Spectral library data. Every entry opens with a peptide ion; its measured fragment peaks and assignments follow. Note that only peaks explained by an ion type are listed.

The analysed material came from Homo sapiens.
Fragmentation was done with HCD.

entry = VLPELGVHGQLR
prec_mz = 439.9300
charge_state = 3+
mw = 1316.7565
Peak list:
110.072		63.77 [H immonium]
175.120		29.44 [y1]
185.165		91.26 [a2]
199.108		52.59 [int PE-CO]
213.160		29.81 [b2]
227.103		68.07 [int PE]
305.675		67.29 [y5^2+]
340.188		14.97 [int LPE]
355.207		9.58 [y6^2+]
369.210		23.50 [y10^3+]
383.721		21.20 [y7^2+]
397.210		10.24 [int PELG]
473.284		100.00 [y4]
495.778		20.47 [y9-H2O^2+]
496.277		23.85 [int PELGV]
504.783		9.36 [y9^2+]
553.311		23.74 [y10^2+]
610.344		98.83 [y5]
709.418		12.16 [y6]
766.435		69.43 [y7]
879.518		50.88 [y8]
1008.564		14.45 [y9]
$$$$
Reliability: 0.90